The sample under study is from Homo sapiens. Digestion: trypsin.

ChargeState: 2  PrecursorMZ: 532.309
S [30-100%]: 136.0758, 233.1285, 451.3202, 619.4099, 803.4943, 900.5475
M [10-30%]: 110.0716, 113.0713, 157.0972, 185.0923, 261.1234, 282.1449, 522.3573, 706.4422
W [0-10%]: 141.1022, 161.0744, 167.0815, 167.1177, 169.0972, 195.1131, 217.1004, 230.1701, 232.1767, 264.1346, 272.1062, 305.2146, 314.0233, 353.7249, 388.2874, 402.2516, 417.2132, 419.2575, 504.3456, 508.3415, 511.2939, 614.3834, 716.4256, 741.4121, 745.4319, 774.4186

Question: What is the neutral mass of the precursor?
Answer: Mass (neutral) 1062.603 Da, computed as (m/z − 1.00728) × 2.

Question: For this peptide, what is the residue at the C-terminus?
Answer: Lysine (K)

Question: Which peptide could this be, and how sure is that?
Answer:
  YPPSPAK[TMTpro] [very strong, 99%]

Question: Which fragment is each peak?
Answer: 136.0758: imm(Y); 141.1022: int PA-28; 157.0972: int PS-28; 167.0815: int PS-18; 167.1177: int PP-28; 169.0972: int PA; 185.0923: int PS; 195.1131: int PP; 233.1285: a2; 261.1234: b2; 264.1346: int PPS-18; 282.1449: int PPS; 305.2146: cleaved tag; 353.7249: y4(2+); 402.2516: y5(2+); 451.3202: y1; 504.3456: y2-18; 522.3573: y2; 619.4099: y3; 706.4422: y4; 803.4943: y5; 900.5475: y6

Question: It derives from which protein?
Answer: Aldehyde dehydrogenase, dimeric NADP-preferring (ALDH3A1, P30838), residues 443 to 449.

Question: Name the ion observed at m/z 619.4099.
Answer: m/z: 619.4099 | Ion: y3 | Description: the last 3 residues (PAK), charge 1+